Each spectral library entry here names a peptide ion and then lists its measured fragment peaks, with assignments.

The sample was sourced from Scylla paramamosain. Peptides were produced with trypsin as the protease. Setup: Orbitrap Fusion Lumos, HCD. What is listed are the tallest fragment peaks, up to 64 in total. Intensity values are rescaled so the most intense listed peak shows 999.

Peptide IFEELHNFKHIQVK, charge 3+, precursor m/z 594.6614
110.071: 999 "imm(H)"; 120.081: 949 "imm(F)"; 129.102: 260 "y1-H2O"; 130.086: 114 "y1-NH3"; 143.118: 64; 147.113: 186 "y1"; 158.093: 85; 175.119: 355;
178.304: 159; 183.113: 212; 187.108: 308; 200.139: 82; 201.123: 288; 210.124: 65; 215.103: 128; 223.155: 166;
229.118: 353; 230.077: 94; 231.098: 77; 231.124: 305; 233.165: 354 "a2"; 234.124: 65; 241.082: 59; 242.150: 115;
246.181: 150 "y2"; 249.124: 270; 251.150: 232; 252.109: 172; 253.093: 85; 257.161: 79; 259.093: 123; 261.160: 78 "b2";
267.109: 102; 277.119: 310; 356.229: 140 "y3-H2O"; 357.213: 173 "y3-NH3"; 361.198: 140; 365.193: 57 "int(LHN)"; 374.240: 85 "y3"; 375.236: 77;
379.209: 71 "int(HIQ)"; 399.178: 56 "int(HNF)"; 406.161: 130 "int(FEE)"; 446.272: 182; 462.767: 72; 487.324: 99 "y4"; 496.178: 61; 509.263: 140;
527.273: 60 "int(HNFK)"; 559.356: 269; 577.803: 57; 624.383: 124 "y5"; 640.356: 66; 646.321: 145; 656.304: 63; 658.425: 369;
759.405: 62; 770.345: 66; 787.467: 370; 888.446: 62; 924.526: 222; 1013.590: 70 "y8"; 1039.554: 61; 1154.599: 58
Confidence: high

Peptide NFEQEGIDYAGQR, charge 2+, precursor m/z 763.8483
101.071: 244 "imm(Q)"; 102.055: 256 "imm(E)"; 110.071: 479; 112.087: 175 "imm(R-NH3)"; 115.087: 139; 116.070: 123; 120.081: 999 "imm(F)"; 127.086: 143;
129.066: 286 "int(AG)"; 129.102: 608; 130.050: 95; 130.065: 297; 136.076: 513 "imm(Y)"; 143.118: 113; 147.076: 124; 147.113: 104;
155.081: 145; 158.092: 211 "y1-NH3"; 167.081: 113; 169.061: 96; 171.076: 111; 173.092: 131; 175.087: 251; 175.119: 883 "y1";
178.302: 761; 185.092: 99; 186.087: 192 "int(GQ)"; 195.076: 114; 201.087: 100; 201.123: 91 "int(ID-CO)"; 212.103: 184; 213.087: 92;
217.097: 319; 226.118: 133; 229.118: 121 "int(ID)"; 234.124: 873 "a2"; 235.108: 142 "int(YA)"; 240.098: 333 "int(EQ-H2O)"; 241.082: 175; 245.092: 286 "b2-NH3";
251.103: 162 "int(DY-CO)"; 256.092: 107; 258.109: 144 "int(EQ)"; 259.108: 112; 262.118: 237 "b2"; 269.124: 100; 279.098: 105 "int(DY)"; 286.140: 183 "int(GID)";
286.151: 125 "y2-NH3"; 299.692: 110; 309.156: 92; 326.146: 226; 332.124: 295; 343.173: 139 "y3-NH3"; 360.198: 201 "y3"; 391.162: 182 "b3";
414.209: 128 "y4-NH3"; 431.237: 215 "y4"; 577.274: 122 "y5-NH3"; 594.299: 887 "y5"; 709.326: 321 "y6"; 879.430: 384 "y8"; 1008.472: 140 "y9"; 1119.503: 151 "y10-NH3"
Confidence: high

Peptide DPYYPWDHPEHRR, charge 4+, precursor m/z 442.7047
110.071: 471 "imm(H)"; 112.087: 67 "imm(R-NH3)"; 120.081: 332; 125.071: 138; 127.087: 96; 129.102: 204; 130.065: 82; 136.076: 999 "imm(Y)";
156.077: 51; 157.108: 49 "y1-H2O"; 158.092: 56 "y1-NH3"; 159.091: 187 "imm(W)"; 167.081: 50; 175.119: 502 "y1"; 178.302: 138; 185.092: 232 "a2";
196.060: 53; 213.087: 90 "b2"; 225.098: 66 "int(DH-CO)"; 233.128: 146 "int(PY-CO)"; 234.643: 155 "y3^2"; 235.119: 84 "int(HP)"; 239.095: 154; 243.113: 99;
253.093: 99 "int(DH)"; 255.145: 70; 256.144: 95 "int(PW-CO)"; 261.123: 67 "int(PY)"; 271.107: 182; 284.139: 61 "int(PW)"; 288.203: 55; 299.139: 202;
312.177: 49; 339.177: 75 "y5-NH3^2"; 341.113: 57; 347.690: 314 "y5^2"; 350.661: 51; 399.166: 102 "int(PWD)"; 407.215: 87 "y6-H2O^2"; 407.707: 47 "y6-NH3^2";
410.534: 58 "y9^3"; 410.718: 59; 416.219: 686 "y6^2"; 417.244: 68; 451.251: 64 "y3-NH3"; 465.220: 47 "y7-NH3^2"; 468.277: 85 "y3"; 473.732: 81 "y7^2";
476.181: 50; 520.262: 94 "int(PEHR)"; 538.272: 61; 547.297: 48; 558.258: 77 "y8-NH3^2"; 566.772: 261 "y8^2"; 579.285: 49; 580.292: 54 "y4-NH3";
581.312: 53; 606.784: 64 "y9-NH3^2"; 615.298: 212 "y9^2"; 634.341: 67; 650.323: 107; 677.346: 263 "y5-NH3"; 694.372: 151 "y5"; 737.353: 77
Confidence: high

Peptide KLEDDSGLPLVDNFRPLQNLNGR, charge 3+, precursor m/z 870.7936
110.071: 229; 112.087: 133 "imm(R-NH3)"; 115.087: 67; 120.081: 158 "imm(F)"; 129.102: 999; 136.076: 114; 152.143: 89; 158.093: 150 "y1-NH3";
175.119: 308 "y1"; 178.305: 159; 183.149: 558; 185.056: 78; 185.165: 64; 195.113: 86; 197.165: 292; 203.066: 73;
211.144: 494; 214.191: 82 "a2"; 215.114: 67 "y2-NH3"; 215.139: 95; 224.176: 132 "b2-H2O"; 225.160: 70 "b2-NH3"; 227.066: 78; 228.135: 60;
230.077: 63; 231.061: 79; 232.141: 111 "y2"; 234.124: 111; 242.077: 114; 242.186: 76 "b2"; 243.134: 76; 287.150: 103;
300.083: 70; 310.213: 85 "int(PLV)"; 312.130: 61; 329.157: 110 "y3-NH3"; 339.203: 150 "int(PLQ)"; 342.093: 82; 346.184: 81 "y3"; 353.218: 75 "b3-H2O";
357.104: 131; 411.115: 77; 418.220: 69 "int(NFR)"; 425.238: 165 "int(PLVD)"; 453.246: 121 "int(PLQN)"; 459.267: 92 "y4"; 468.136: 77; 566.330: 64 "int(PLQNL)";
573.312: 65 "y5"; 656.350: 69 "y11-NH3^2"; 664.863: 267 "y11^2"; 701.368: 82 "y6"; 814.454: 64 "y7"; 825.427: 77; 876.979: 97 "y15^2"; 894.479: 129 "y8-NH3";
911.506: 587 "y8"; 1006.049: 78; 1050.580: 67 "y9-NH3"; 1172.619: 65; 1294.678: 62; 1311.691: 122 "y11-NH3"; 1426.719: 100 "y12-NH3"; 1735.929: 62 "y15-NH3"
Confidence: high

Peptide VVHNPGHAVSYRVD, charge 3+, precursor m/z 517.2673
110.071: 999 "imm(H)"; 112.087: 42 "imm(R-NH3)"; 115.087: 42; 127.087: 35; 129.102: 89; 136.076: 110 "imm(Y)"; 143.118: 52; 158.093: 42;
166.061: 51; 167.093: 34 "int(GH-CO)"; 171.149: 247 "a2"; 172.108: 39; 175.119: 134; 178.305: 72; 195.088: 49 "int(GH)"; 207.088: 188;
209.103: 65 "int(HA)"; 212.103: 62 "int(NP)"; 220.108: 38; 223.108: 67 "int(SY-CO)"; 224.114: 53 "int(HN-CO)"; 235.072: 36; 235.083: 120; 237.135: 118 "int(VH)";
239.095: 49; 251.103: 56 "int(SY)"; 252.109: 378 "int(HN)"; 258.127: 168; 264.145: 33; 266.125: 47 "int(GHA)"; 272.125: 170; 292.141: 57 "int(PGH)";
301.141: 80; 303.145: 76; 307.644: 51; 307.661: 34; 318.193: 37 "b3-H2O"; 331.209: 37; 336.203: 100 "b3"; 351.178: 48 "int(VHN)";
357.196: 68; 363.178: 69 "int(PGHA)"; 372.188: 54 "y3-NH3"; 390.177: 92; 406.184: 155 "int(HNPG)"; 407.204: 64 "int(SYR)"; 450.246: 60 "b4"; 462.246: 41 "int(PGHAV)";
473.741: 79 "y8^2"; 484.733: 33; 489.245: 34; 506.273: 76 "int(VSYR)"; 543.242: 42; 552.278: 60 "y4"; 562.309: 48; 577.310: 65;
604.320: 75 "b6"; 639.310: 336 "y5"; 648.383: 35; 738.378: 346 "y6"; 809.415: 410 "y7"; 946.474: 98 "y8"; 1003.496: 71 "y9"; 1100.549: 257 "y10"
Confidence: high

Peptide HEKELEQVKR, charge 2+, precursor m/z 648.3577
102.055: 174 "imm(E)"; 110.071: 999 "imm(H)"; 112.087: 70 "imm(R-NH3)"; 116.071: 55; 127.087: 129; 129.102: 279; 136.076: 136; 156.102: 50;
158.093: 153 "y1-NH3"; 175.119: 658 "y1"; 178.301: 105; 183.113: 327; 187.071: 125; 187.108: 66; 194.092: 54; 201.123: 542;
211.108: 215; 221.104: 93; 223.156: 277; 229.119: 55; 240.134: 60; 247.108: 53; 249.098: 89 "b2-H2O"; 251.150: 232;
267.109: 122 "b2"; 268.130: 54; 286.188: 105 "y2-NH3"; 296.136: 52; 300.193: 53; 303.214: 58 "y2"; 306.120: 170; 312.167: 145;
324.131: 356; 329.193: 58; 332.208: 99; 350.219: 60; 402.283: 57 "y3"; 409.220: 56; 419.767: 119; 437.214: 118;
472.288: 61; 489.314: 318; 506.236: 170 "b4-H2O"; 515.294: 135; 524.246: 98 "b4"; 532.320: 208; 534.231: 264; 536.283: 67;
552.242: 96; 571.357: 75; 588.383: 639; 614.362: 242; 619.320: 53 "b5-H2O"; 631.388: 328; 637.331: 70 "b5"; 665.326: 65;
701.467: 647; 727.446: 253; 744.473: 220; 838.526: 265; 864.505: 116; 881.532: 67; 1024.590: 226; 1050.570: 72
Confidence: high